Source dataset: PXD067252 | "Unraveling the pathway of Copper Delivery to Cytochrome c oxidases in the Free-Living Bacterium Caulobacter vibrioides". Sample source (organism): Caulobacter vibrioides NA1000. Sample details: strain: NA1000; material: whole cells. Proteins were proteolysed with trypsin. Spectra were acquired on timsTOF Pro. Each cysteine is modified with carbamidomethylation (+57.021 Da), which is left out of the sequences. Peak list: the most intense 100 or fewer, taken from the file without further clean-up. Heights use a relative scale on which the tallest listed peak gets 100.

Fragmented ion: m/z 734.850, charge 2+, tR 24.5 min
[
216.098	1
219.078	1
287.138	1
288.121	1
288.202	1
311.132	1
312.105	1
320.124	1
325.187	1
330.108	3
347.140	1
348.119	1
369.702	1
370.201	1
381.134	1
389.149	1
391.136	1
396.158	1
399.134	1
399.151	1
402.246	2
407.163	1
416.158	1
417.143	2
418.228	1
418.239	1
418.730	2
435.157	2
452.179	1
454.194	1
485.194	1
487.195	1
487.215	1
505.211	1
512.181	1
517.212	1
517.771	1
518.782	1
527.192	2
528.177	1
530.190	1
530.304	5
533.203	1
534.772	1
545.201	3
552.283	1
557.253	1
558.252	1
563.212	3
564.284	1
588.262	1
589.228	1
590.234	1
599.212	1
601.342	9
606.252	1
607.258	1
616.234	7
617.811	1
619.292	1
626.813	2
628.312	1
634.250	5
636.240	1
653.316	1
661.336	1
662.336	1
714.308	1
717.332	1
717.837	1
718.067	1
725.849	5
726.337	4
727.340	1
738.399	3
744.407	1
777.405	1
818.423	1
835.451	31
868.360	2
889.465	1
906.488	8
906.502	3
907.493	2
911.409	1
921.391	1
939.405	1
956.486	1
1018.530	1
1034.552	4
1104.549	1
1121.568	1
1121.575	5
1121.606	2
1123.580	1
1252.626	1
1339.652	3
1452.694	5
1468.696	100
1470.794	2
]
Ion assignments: 288.202 is y2 +LR, 402.246 is y3 +N, 530.304 is y4 +Q, 601.342 is y5 +A, 738.399 is y6 +H, 369.702 is y6++, 835.451 is y7 +P, 418.228 is y7++, 906.488 is y8 +A, 1034.552 is y9 +Q, 517.771 is y9++, 1121.575 is y10 +S, 1252.626 is y11 +M, 626.813 is y11++, 1339.652 is y12 +S, 348.119 is b3 +ESM, 435.157 is b4 +S, 563.212 is b5 +Q, 634.250 is b6 +A, 868.360 is b8 +PH, 939.405 is b9 +A, 818.423 is y7-NH3, 889.465 is y8-NH3, 1104.549 is y10-NH3, 552.283 is y10-H2O++, 617.811 is y11-H2O++, 330.108 is b3-H2O, 417.143 is b4-H2O, 545.201 is b5-H2O, 616.234 is b6-H2O, 921.391 is b9-H2O, 320.124 is a3, 606.252 is a6, 911.409 is a9, 725.849 is parent-H2O++, 726.337 is parent-NH3++, 1468.696 is parent, 216.098 is internal-SQ, 219.078 is internal-SM, 347.140 is internal-MSQ, 661.336 is internal-PHAQNL, 370.201 is y6++ iso1, 662.336 is internal-PHAQNL iso1, 907.493 is y8 iso1
What it could be: {"ESMSQAPHAQNLR": "99%"}
Backbone bonds with an ion: 11 of 12
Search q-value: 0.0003
From protein: Acetyl-CoA acetyltransferase (CCNA_00544, A0A0H3C5Q0)
Taxon: Caulobacter vibrioides
Precursor neutral mass: 1467.685 Da
Termini: one end was not made by the enzyme